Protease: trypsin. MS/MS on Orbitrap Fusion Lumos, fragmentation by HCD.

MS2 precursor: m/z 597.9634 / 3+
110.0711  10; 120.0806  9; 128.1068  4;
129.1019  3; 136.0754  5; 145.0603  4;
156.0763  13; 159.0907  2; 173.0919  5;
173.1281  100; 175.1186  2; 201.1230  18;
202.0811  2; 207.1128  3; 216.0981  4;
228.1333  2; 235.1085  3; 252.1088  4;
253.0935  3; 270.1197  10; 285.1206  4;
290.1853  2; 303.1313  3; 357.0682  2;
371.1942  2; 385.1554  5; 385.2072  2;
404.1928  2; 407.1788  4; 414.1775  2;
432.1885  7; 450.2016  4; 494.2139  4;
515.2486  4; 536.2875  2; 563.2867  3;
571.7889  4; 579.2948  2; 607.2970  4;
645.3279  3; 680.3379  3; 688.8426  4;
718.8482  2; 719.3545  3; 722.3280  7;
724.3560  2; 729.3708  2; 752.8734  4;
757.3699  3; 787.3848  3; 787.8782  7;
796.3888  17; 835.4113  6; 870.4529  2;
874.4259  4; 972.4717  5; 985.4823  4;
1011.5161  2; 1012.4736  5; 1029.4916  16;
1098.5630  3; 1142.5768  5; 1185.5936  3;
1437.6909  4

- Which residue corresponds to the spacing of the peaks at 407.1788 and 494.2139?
  The observed gap, 87.0351, agrees with the residue mass of serine (S), 87.0320.

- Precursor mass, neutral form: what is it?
  Applying (m/z − 1.00728) × 3 yields 1790.868 Da.

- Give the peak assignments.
  * 110.0711 = immonium H
* 120.0806 = immonium F
* 145.0603 = SG internal
* 156.0763 = y1
* 173.1281 = a2
* 201.1230 = b2
* 207.1128 = SF-CO internal
* 216.0981 = SGA internal
* 235.1085 = SF internal
* 252.1088 = y2-H2O
* 253.0935 = y2-NH3
* 270.1197 = y2
* 303.1313 = SGAS internal
* 407.1788 = y3
* 494.2139 = y4
* 515.2486 = y9²⁺
* 563.2867 = y10-NH3²⁺
* 571.7889 = y10²⁺
* 607.2970 = y5
* 645.3279 = y11²⁺
* 680.3379 = y12-NH3²⁺
* 688.8426 = y12²⁺
* 722.3280 = y6
* 724.3560 = y13²⁺
* 752.8734 = y14²⁺
* 787.3848 = y15-H2O²⁺
* 787.8782 = y15-NH3²⁺
* 796.3888 = y15²⁺
* 835.4113 = y7
* 972.4717 = y8
* 1012.4736 = y9-NH3
* 1029.4916 = y9
* 1142.5768 = y10
* 1185.5936 = b12

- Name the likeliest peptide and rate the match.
  SISGASFIGHLDLSHNH
How sure: 0.99

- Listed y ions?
  y1, y2, y3, y4, y5, y6, y7, y8, y9, y10, y11, y12, y13, y14 and y15.

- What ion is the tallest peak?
  The signal at m/z 173.1281 corresponds to a2, namely the first 2 residues (SI), charge 1+, minus CO.

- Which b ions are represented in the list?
  b2 and b12.